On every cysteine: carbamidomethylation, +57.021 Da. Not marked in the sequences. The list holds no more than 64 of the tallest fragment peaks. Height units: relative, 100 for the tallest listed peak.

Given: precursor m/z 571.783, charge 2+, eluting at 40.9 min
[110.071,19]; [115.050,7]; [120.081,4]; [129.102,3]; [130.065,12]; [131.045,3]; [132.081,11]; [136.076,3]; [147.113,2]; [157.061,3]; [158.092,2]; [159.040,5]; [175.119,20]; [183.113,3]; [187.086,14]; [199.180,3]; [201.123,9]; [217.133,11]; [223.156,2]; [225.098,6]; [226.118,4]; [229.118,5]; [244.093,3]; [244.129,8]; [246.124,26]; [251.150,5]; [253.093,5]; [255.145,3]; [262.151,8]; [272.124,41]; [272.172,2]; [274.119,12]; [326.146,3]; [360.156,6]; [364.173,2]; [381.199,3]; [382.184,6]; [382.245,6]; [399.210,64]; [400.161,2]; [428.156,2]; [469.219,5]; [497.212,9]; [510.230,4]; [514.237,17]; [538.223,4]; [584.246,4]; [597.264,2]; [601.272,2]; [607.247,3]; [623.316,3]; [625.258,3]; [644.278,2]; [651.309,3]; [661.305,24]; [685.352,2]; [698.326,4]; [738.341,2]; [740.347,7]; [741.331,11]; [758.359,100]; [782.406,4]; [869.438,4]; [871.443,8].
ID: (+43.01)-DILPFDHSR - very strong
Mods: carbamylation on the N-terminus; Monoisotopic mass: 1141.5516 Da; Source protein: Tyrosine-protein phosphatase non-receptor type 12 (PTPN12, Q05209); Residues: 66-74; Measured neutral mass: 1141.551 Da; Stretches of unproven order: none
Interpreted peaks: 175.12 y1 +R; 262.15 y2 +S; 399.21 y3 +H; 514.24 y4 +D; 661.31 y5 +F; 758.36 y6 +P; 871.44 y7 +L; 159.04 b1 +(+43.01)-D; 272.12 b2 +I; 158.09 y1-NH3; 381.20 y3-H2O; 382.18 y3-NH3; 497.21 y4-NH3; 644.28 y5-NH3; 740.35 y6-H2O; 741.33 y6-NH3; 131.05 a1; 244.13 a2; 225.10 HS internal; 253.09 DH internal; 360.16 PFD internal; 400.16 FDH internal; 584.25 PFDHS internal; 110.07 H immonium; 120.08 F immonium

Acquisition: Species sampled: Homo sapiens. Proteins were cut into peptides with trypsin. Method used for fragmentation: HCD.